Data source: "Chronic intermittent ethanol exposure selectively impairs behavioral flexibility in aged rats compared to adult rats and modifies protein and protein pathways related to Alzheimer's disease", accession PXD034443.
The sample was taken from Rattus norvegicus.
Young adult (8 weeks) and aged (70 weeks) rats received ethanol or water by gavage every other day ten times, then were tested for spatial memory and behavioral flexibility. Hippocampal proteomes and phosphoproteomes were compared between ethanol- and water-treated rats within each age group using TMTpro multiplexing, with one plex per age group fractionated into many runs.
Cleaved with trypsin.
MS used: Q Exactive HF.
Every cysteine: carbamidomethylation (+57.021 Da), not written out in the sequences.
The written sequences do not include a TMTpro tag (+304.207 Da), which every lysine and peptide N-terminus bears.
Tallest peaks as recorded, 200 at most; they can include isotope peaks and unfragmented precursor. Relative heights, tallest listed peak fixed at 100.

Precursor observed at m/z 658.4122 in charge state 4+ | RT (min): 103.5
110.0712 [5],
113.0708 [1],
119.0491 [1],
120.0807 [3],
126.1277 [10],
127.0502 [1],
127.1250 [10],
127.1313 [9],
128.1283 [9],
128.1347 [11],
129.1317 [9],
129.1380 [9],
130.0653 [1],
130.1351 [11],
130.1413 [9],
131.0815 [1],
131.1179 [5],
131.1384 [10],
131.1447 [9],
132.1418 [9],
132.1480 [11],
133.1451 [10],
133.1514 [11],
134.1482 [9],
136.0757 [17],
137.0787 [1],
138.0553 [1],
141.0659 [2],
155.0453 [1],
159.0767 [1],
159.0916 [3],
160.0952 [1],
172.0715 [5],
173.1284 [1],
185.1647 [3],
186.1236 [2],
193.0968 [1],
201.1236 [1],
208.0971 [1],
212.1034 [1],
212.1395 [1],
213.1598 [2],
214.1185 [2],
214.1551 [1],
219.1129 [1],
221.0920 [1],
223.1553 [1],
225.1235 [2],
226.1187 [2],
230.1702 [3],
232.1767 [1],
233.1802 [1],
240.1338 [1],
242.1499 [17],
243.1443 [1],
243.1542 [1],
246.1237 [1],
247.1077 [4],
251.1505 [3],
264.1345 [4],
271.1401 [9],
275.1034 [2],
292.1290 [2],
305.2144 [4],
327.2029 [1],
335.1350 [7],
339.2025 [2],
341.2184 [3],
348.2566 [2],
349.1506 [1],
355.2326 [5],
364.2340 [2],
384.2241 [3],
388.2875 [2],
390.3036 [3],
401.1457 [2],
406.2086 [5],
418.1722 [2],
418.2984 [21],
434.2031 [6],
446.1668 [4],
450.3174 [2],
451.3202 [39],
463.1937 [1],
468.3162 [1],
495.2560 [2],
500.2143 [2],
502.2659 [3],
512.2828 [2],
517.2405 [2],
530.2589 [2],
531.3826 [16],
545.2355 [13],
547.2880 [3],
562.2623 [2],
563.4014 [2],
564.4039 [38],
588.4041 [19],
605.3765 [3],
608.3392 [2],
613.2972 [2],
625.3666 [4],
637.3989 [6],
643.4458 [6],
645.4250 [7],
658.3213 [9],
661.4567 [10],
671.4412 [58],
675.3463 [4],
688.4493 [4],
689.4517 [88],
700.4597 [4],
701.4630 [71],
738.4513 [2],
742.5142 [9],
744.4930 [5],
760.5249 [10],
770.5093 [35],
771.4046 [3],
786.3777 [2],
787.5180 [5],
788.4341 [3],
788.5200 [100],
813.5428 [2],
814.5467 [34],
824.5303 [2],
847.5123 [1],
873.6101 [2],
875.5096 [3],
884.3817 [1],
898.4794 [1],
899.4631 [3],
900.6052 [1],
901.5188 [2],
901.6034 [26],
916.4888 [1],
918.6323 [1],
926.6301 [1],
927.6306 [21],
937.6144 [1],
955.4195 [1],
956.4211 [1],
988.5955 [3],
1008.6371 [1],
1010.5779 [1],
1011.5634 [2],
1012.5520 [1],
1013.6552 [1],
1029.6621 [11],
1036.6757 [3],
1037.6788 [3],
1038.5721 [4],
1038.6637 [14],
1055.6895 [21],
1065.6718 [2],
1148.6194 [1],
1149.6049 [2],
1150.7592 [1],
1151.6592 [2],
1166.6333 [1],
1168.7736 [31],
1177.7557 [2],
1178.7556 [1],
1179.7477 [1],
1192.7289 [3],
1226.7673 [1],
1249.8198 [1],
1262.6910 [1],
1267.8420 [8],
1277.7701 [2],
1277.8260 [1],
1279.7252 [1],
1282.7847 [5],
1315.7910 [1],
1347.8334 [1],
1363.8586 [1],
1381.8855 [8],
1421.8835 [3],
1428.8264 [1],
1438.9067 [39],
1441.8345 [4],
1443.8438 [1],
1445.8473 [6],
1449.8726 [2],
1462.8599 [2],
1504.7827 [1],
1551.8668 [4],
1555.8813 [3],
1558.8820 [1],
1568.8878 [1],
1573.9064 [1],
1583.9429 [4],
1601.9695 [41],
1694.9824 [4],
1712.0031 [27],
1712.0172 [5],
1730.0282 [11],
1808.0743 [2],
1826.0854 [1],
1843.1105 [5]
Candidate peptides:
* LLGTVIQYGNVIQLLHLK (confidence 0.99)
Mods: only the fixed ones | Elemental formula: C111[13C]14H210N26[15N]4O30 | Backbone bonds with an ion: 17 of 17 | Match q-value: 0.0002 | Protein: Inositol 1,4,5-trisphosphate-gated calcium channel ITPR1 (Itpr1, P29994) | Organism: Rattus norvegicus | Neutral mass: 2629.620 Da | Residues whose order the peaks leave open: none
Assigned peaks: 788.52 = b(5), 689.45 = b(4), 701.46 = y(3), 671.44 = b(4)-H2O, 1601.97 = y(11), 1438.91 = y(10), 451.32 = y(1), 564.40 = y(2), 770.51 = b(5)-H2O, 814.55 = y(4), 1168.77 = y(7), 901.60 = b(6), 927.63 = y(5), 418.30 = b(1), 1055.69 = y(6), 588.40 = b(3), 136.08 = immonium Y, 242.15 = int IQ, 531.38 = b(2), 1038.66 = y(6)-NH3, 1730.03 = y(12), 132.15 = reporter ion, 133.15 = reporter ion, 1029.66 = b(7), 128.13 = reporter ion, 130.14 = reporter ion, 760.52 = a(5), 131.14 = reporter ion, 126.13 = reporter ion, 133.15 = reporter ion, 661.46 = a(4), 127.13 = reporter ion, 130.14 = reporter ion, 131.14 = reporter ion, 134.15 = reporter ion, 132.14 = reporter ion, 271.14 = int GNV, 129.13 = reporter ion, 128.13 = reporter ion, 129.14 = reporter ion, 127.13 = reporter ion, 1381.89 = y(9), 1267.84 = y(8), 335.14 = int YGN, 434.20 = int YGNV, 355.23 = int IQL, 172.07 = int GN, 110.07 = immonium H, 1843.11 = y(13), 305.21 = intact tag, 264.13 = int QY-CO, 384.22 = int GNVI, 1421.88 = y(10)-NH3, 185.16 = int VI-CO, 251.15 = int LH, 341.22 = int VIQ, 1192.73 = b(8), 390.30 = a(1), 141.07 = int GT-H2O, 364.23 = int LLH, 738.45 = y(17)^3, 186.12 = int NV-CO, 213.16 = int VI, 292.13 = int QY, 214.12 = int NV, 1462.86 = b(11), 873.61 = a(6), 214.16 = int IQ-CO, 463.19 = int QYGN, 221.09 = int YG, 468.32 = int IQLL, 131.08 = int GT-CO, 349.15 = int QYG, 223.16 = int LH-CO, 327.20 = int NVI, 173.13 = int TV-CO, 243.15 = int IQ M+1, 1826.09 = y(13)-NH3, 193.10 = int YG-CO, 137.08 = immonium Y M+1, 201.12 = int TV, 159.08 = int GT